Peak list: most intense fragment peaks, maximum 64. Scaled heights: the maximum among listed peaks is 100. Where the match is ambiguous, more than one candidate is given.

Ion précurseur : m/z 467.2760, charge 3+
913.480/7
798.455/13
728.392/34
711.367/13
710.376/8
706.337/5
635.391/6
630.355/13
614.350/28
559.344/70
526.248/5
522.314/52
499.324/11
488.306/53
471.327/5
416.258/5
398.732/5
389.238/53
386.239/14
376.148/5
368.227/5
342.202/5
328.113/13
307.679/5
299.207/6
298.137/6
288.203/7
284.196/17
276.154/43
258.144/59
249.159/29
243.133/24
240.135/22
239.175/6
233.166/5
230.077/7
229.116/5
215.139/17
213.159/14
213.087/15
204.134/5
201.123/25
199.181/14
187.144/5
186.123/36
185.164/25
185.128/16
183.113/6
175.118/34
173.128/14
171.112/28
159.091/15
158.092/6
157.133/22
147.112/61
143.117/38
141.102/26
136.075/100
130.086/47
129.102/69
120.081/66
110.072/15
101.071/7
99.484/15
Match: (cam)-KLSLDNLAVLEK
ID confidence: medium
Lower-ranked matches: K(cam)LSLDNLAVLEK - very low
Same sequence; the site is what is uncertain.
Taxon: Phaeodactylum tricornutum
Peak identities, taking the likeliest candidate: y1 (147.112) | y2 (276.154) | y3 (389.238) | y4 (488.306) | y5 (559.344) | b1 (186.123) | b2 (299.207) | b3 (386.239) | b4 (499.324) | b5 (614.350) | b5++ (307.679) | b6 (728.392) | y1-H2O (129.102) | y1-NH3 (130.086) | y2-H2O (258.144) | b2-H2O++ (141.102) | b3-H2O (368.227) | b6-H2O (710.376) | b6-NH3 (711.367) | a4 (471.327) | internal-AV-CO (143.117) | internal-LA-CO (157.133) | internal-AV (171.112) | internal-LS-CO (173.128) | internal-LS-H2O (183.113) | internal-LA (185.128) | internal-VL-CO (185.164) | internal-LS (201.123) | internal-VL (213.159) | internal-LE-CO (215.139) | internal-LD (229.116) | internal-DN (230.077) | internal-LE (243.133) | internal-LAV (284.196) | internal-VLE (342.202)

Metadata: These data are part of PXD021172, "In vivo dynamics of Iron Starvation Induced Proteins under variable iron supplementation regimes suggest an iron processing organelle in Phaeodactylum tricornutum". Organism: Phaeodactylum tricornutum. Conditions of this sample: material: cells. The proteins had been digested by trypsin. Mass spectrometer used: Q Exactive Plus.